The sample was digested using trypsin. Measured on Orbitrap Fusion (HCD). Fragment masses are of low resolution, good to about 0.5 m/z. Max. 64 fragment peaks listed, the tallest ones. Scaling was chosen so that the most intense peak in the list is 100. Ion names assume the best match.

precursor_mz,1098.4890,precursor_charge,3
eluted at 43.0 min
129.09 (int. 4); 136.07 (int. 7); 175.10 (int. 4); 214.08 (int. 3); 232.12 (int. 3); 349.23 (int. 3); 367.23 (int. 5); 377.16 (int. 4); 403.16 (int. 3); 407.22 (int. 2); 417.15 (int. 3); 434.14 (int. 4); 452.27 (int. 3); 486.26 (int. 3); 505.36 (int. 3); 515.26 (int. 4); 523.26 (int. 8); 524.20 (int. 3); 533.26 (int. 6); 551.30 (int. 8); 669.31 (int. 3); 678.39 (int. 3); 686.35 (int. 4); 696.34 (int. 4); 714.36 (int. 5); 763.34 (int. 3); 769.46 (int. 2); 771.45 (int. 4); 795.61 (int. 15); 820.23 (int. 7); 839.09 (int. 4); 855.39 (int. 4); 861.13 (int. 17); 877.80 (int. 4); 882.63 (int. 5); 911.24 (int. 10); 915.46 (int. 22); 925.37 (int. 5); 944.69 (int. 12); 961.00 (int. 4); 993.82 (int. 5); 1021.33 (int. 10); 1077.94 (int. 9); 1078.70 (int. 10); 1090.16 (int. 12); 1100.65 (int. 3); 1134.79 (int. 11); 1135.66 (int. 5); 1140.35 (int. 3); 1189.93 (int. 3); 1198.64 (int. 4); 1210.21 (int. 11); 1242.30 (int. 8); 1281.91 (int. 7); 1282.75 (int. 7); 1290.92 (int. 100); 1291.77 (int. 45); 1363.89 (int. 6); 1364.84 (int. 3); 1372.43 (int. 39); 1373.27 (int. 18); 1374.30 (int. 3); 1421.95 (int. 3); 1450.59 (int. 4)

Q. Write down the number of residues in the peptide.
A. Number of residues: 30.

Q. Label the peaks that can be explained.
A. 349.23 = y3 | 486.26 = y4 | 771.45 = y6 | 795.61 = y13 2+ | 839.09 = y14 2+ | 882.63 = y15 2+ | 911.24 = y16 2+ | 1021.33 = y18 2+ | 1077.94 = y19 2+ | 1134.79 = y20 2+ | 1198.64 = y21 2+ | 1242.30 = y22 2+ | 1290.92 = y23 2+ | 861.13 = y23 3+ | 1372.43 = y24 2+ | 915.46 = y24 3+ | 1421.95 = y25 2+ | 232.12 = b3 | 452.27 = b5 | 551.30 = b6 | 714.36 = b7 | 214.08 = b3-H2O | 377.16 = b4-H2O | 434.14 = b5-H2O | 533.26 = b6-H2O | 696.34 = b7-H2O | 523.26 = a6 | 686.35 = a7 | 136.07 = Imm-Y

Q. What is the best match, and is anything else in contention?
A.
1. SSGYGVYPSQLNGYGSSPPYSQMDREHSSR: 99%

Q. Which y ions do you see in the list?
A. y3, y4, y6, y13, y14, y15, y16, y18, y19, y20, y21, y22, y23, y24 and y25.

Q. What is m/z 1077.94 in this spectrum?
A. The peak at m/z 1077.94 is the ion y19 2+, which here means the last 19 residues (NGYGSSPPYSQMDREHSSR), charge 2+.